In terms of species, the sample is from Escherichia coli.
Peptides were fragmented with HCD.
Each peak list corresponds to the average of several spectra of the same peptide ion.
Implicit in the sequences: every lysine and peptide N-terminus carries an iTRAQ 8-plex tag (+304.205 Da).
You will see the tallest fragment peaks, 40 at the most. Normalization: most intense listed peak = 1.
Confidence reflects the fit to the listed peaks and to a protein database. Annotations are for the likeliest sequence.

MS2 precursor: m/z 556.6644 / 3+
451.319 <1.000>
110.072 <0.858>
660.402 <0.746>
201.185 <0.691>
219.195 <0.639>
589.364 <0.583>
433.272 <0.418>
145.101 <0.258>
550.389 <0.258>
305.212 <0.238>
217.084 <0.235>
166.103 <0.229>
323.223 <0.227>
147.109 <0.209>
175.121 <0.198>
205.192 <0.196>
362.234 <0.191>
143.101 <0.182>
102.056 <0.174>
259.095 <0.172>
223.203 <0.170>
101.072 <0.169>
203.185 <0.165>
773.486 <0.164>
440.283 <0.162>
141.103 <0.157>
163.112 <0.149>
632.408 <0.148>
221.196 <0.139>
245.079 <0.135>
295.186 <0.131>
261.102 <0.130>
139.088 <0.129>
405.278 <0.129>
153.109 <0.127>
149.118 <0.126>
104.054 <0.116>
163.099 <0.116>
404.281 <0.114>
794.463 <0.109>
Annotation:
ion	m/z
y1 +K	451.319
y2 +V	550.389
y4 +DE	794.463
b1 +G	362.234
b2 +A	433.272
b4 +VG	589.364
b5 +A	660.402
b6 +L	773.486
a2	405.278
a5	632.408
imm(E)	102.056
intact tag	305.212
Shortlist: {"GAVGALTDEVK": 0.99}
Modified residues: only the fixed ones | Formula: C59[13C]14H126N18[15N]2O23 | Monoisotopic mass: 1666.9715 Da | Share of listed intensity explained: 40% | Bonds covered: 8 of 10 | Source protein: Lactaldehyde reductase (fucO, P0A9S1) | Protein positions: 16-26 | Order not shown by the fragments: V3-G4, D8-E9